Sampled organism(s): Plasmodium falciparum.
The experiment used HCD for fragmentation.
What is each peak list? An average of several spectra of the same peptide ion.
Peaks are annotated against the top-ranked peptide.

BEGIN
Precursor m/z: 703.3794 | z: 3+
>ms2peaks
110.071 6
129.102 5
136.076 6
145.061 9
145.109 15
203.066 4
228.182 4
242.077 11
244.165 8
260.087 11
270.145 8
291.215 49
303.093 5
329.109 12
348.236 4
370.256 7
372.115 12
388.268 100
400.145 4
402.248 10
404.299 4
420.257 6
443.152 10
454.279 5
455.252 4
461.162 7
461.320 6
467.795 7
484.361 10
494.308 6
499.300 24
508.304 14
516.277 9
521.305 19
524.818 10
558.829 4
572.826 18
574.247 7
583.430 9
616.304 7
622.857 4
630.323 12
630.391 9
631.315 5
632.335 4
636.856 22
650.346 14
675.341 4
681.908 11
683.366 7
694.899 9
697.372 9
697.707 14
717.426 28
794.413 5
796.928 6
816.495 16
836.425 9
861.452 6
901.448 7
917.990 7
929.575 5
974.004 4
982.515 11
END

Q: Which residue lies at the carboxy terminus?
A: Lysine (K)

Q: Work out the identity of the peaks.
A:
* 145.109 = tag ion
* 291.215 = y1
* 402.248 = y2-H2O
* 420.257 = y2
* 499.300 = b6-H2O^2+
* 508.304 = b6^2+
* 516.277 = b3
* 521.305 = y3
* 572.826 = b7^2+
* 630.323 = b4
* 632.335 = y4-H2O
* 636.856 = b8^2+
* 650.346 = y4
* 683.366 = y8^2+
* 697.372 = p-H2O^3+
* 697.707 = p-NH3^3+
* 794.413 = b10^2+
* 796.928 = y10^2+
* 836.425 = y5
* 861.452 = y11^2+
* 917.990 = y12^2+

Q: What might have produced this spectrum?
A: [iTRAQ4plex]-ELENIK[iTRAQ4plex]EQWETEK[iTRAQ4plex], 0.99

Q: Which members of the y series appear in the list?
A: y1, y2, y3, y4, y5, y8, y10, y11 and y12.

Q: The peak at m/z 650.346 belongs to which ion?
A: Ion y4 is the peak at m/z 650.346: the last 4 residues (ETEK), charge 1+.

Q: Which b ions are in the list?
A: b3, b4, b6, b7, b8 and b10.